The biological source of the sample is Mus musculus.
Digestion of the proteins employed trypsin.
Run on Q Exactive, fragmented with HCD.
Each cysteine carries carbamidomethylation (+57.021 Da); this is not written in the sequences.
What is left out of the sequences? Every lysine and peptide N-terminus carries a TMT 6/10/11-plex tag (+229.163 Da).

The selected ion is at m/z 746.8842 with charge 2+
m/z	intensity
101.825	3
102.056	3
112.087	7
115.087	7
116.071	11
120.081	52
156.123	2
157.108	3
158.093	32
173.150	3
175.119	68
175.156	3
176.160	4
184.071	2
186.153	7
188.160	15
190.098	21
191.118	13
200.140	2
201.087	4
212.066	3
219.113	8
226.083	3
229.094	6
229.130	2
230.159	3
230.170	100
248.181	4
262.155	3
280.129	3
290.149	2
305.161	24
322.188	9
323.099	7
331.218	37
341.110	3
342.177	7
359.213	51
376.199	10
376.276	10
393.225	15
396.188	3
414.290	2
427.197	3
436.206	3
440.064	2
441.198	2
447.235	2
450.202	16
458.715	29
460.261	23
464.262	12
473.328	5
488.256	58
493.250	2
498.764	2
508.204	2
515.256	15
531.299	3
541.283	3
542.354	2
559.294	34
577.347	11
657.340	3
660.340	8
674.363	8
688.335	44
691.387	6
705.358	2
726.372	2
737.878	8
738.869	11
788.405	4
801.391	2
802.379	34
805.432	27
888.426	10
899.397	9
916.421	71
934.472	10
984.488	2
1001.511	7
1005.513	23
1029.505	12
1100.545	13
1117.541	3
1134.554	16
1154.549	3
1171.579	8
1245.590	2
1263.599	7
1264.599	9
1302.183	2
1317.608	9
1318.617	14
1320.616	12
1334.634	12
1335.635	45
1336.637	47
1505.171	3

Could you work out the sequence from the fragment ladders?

Charge 2+ and m/z 746.8842 put the neutral mass of the precursor at 1491.754 Da.

Series: y; read from: C-terminus; start: water plus a proton (19.018):
y1 175.119: +156.101 = R
y2 322.188: +147.069 = F
y3 393.225: +71.037 = A
y4 464.262: +71.037 = A
y5 577.347: +113.085 = L/I
y6 691.387: +114.040 = N
y7 805.432: +114.045 = N
y8 934.472: +129.040 = E
y9 1005.513: +71.041 = A
y10 1134.554: +129.041 = E
From: last y ion; to: whole peptide (MH+); difference: 358.21 = E with the terminal +229.16

b series read N-terminus first; origin at a proton (1.007):
b1 359.213: +358.206 = E with the terminal +229.16
b2 488.256: +129.043 = E
b3 559.294: +71.038 = A
b4 688.335: +129.041 = E
b5 802.379: +114.044 = N
b6 916.421: +114.042 = N
b7 1029.505: +113.084 = L/I
b8 1100.545: +71.040 = A
b9 1171.579: +71.034 = A
From the final b ion to the full peptide (MH+, water subtracted): 303.17 = a mass that would fit F + R

Match: EEAENNLAAFR, calculated mass 1491.752 Da. Telling L from I takes more than these masses.

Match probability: 99%
Fragment ions: 230.170 tag ion, 916.421 b6, 175.119 y1, 488.256 b2, 120.081 immonium F, 359.213 b1, 688.335 b4, 331.218 a1, 559.294 b3, 802.379 b5, 158.093 y1-NH3, 805.432 y7, 305.161 y2-NH3, 460.261 a2, 1005.513 y9, 1134.554 y10, 393.225 y3, 191.118 int AF-CO, 1100.545 b8, 1029.505 b7, 464.262 y4, 577.347 y5, 888.426 a6, 934.472 y8, 376.199 y3-NH3, 322.188 y2, 899.397 b6-NH3, 674.363 y6-NH3, 1171.579 b9, 737.878 p-H2O(2+), 219.113 int AF, 660.340 a4, 112.087 immonium R-NH3, 1001.511 a7, 342.177 int NNL, 229.094 int NN, 691.387 y6, 788.405 y7-NH3, 201.087 int EA, 531.299 a3, 102.056 immonium E, 157.108 y1-H2O, 541.283 b3-H2O, 1154.549 b9-NH3, 447.235 y4-NH3, 290.149 int AAF